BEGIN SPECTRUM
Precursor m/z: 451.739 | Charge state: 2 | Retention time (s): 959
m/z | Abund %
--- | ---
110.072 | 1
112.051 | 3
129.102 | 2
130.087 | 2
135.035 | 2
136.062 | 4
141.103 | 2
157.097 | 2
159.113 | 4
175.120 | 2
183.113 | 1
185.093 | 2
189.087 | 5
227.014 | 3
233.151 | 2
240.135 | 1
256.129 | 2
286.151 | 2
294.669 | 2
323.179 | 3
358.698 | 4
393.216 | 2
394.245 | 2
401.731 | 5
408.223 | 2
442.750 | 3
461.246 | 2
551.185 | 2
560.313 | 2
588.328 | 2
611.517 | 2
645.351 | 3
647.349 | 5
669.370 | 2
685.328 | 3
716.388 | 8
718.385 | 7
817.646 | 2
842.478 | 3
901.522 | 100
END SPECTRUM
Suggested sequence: SPASVAQSR
Estimated probability: 90%
Mods: none | Elemental formula: C36H63N13O14 | Calculated mass: 901.4617 Da | Matched intensity: 13% | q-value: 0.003 | Protein match: AT-rich interactive domain-containing protein 1A (ARID1A, O14497) | Location: 702-710 | Precursor neutral mass: 901.463 Da | Residues the ladder does not order: A6-S8
Matched peaks: a2 = 157.097, y1 = 175.120, b2 = 185.093, b3 = 256.129, y8^2+ = 408.223, y4 = 461.246, y5 = 560.313, y6 = 647.349, y7 = 718.385

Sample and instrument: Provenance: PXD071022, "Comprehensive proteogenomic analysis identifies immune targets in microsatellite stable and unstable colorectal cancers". Sampled organism(s): Homo sapiens. Protease: none. Acquisition was done on Orbitrap Ascend.